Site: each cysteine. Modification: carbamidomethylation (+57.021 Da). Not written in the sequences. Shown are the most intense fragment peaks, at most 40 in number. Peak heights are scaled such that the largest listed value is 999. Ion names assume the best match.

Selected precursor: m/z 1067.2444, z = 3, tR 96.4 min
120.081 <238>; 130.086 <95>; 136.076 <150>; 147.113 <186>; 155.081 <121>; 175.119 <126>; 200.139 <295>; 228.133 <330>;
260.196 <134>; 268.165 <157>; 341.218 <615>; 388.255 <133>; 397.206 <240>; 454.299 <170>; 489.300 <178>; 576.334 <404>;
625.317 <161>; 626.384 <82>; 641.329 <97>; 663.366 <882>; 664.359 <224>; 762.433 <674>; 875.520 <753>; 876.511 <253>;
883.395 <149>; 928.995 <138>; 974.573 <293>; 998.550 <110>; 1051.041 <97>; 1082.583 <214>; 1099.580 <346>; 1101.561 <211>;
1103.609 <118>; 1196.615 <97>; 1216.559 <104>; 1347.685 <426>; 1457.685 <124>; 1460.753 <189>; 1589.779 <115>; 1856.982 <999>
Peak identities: y_1 at 147.113 | y_2 at 260.196 | y_4 at 388.255 | y_5 at 489.300 | y_6 at 576.334 | y_7 at 663.366 | y_8 at 762.433 | y_9 at 875.520 | y_10 at 974.573 | y_13 at 1347.685 | y_18 at 1856.982 | y_18++ at 928.995 | y_20++ at 1051.041 | b_2 at 228.133 | b_3 at 341.218 | b_4 at 454.299 | b_6 at 626.384 | b_10 at 998.550 | y_1-NH3 at 130.086 | a_2 at 200.139 | int PG at 155.081 | int PGI at 268.165 | int PGIE at 397.206 | int PGIEID at 625.317 | int PFPGIE at 641.329 | imm F at 120.081
Assignment: NILIATGSEVTPFPGIEIDEEVIVSSTGALK, 0.90
Mass error: +6.3 ppm
Taxon: Drosophila melanogaster
Observed mass: 3198.711 Da

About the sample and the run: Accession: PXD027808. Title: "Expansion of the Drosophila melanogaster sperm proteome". The sample was obtained from Drosophila melanogaster. Proteomic analysis of sperm isolated from seminal vesicles of Drosophila melanogaster males to expand the sperm proteome. Sperm came from 7-day-old virgin and mated males, about 300 males pooled per replicate, with two biological replicates per condition planned. Recorded for this sample: strain: w1118; material: sperm from seminal vesicles; time: 7 days old; medium: cornmeal medium. Enzymatic digestion was performed using trypsin. Data were collected on Q Exactive.